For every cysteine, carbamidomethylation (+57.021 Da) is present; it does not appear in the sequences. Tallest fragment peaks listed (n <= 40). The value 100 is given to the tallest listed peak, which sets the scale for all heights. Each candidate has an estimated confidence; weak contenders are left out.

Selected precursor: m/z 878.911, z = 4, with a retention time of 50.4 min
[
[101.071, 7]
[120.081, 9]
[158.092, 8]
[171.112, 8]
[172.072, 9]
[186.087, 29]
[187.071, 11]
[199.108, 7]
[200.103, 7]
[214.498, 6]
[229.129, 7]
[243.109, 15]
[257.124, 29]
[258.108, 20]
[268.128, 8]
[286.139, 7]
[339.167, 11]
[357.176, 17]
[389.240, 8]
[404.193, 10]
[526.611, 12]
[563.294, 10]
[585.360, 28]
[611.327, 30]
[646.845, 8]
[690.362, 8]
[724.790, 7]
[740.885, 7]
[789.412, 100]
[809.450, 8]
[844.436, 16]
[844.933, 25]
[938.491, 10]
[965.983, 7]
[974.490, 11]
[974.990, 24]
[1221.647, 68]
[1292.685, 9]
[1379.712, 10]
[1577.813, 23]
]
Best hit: NAAFGQSGGANSDSNSVGNAQPTSAPSVESHPVLEK as its M+1 isotope, 0.20; else NAAFGQSGGAN[+0.9840]SDSNSVGNAQPTSAPSVESHPVLEK, 0.20; else NAAFGQSGGANSDSN[+0.9840]SVGNAQPTSAPSVESHPVLEK, 0.15; else NAAFGQSGGANSDSNSVGN[+0.9840]AQPTSAPSVESHPVLEK, 0.15
Precursor neutral mass: 3511.615 Da (M+1 peak)
Matched peaks (best match): imm. Q at 101.071 | imm. F at 120.081 | a2 at 158.092 | int PT-CO at 171.112 | int GN at 172.072 | b2 at 186.087 | int PT at 199.108 | int AQ at 200.103 | a3 at 229.129 | int GAN at 243.109 | b3 at 257.124 | int PTS-H2O at 268.128 | int PTS at 286.139 | int PTSA at 357.176 | y3 at 389.240 | b4 at 404.193 | y15³⁺ at 526.611 | y5 at 585.360 | y11²⁺ at 611.327 | y12²⁺ at 646.845 | y13²⁺ at 690.362 | y14²⁺ at 740.885 | y15²⁺ at 789.412 | y7 at 809.450 | y16-H2O²⁺ at 844.436 | y16-NH3²⁺ at 844.933 | y8 at 938.491 | y19-NH3²⁺ at 965.983 | y19²⁺ at 974.490 | y19²⁺+i at 974.990 | y11 at 1221.647 | y12 at 1292.685 | y13 at 1379.712 | y15 at 1577.813

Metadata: Sample organism: Mus musculus. Experimental condition: strain: mHippoE-2; material: hippocampal cell line lysate; extract: RNA pulldown, streptavidin-agarose, biotin elution. The digesting enzyme was trypsin. Spectra were acquired on Q Exactive HF.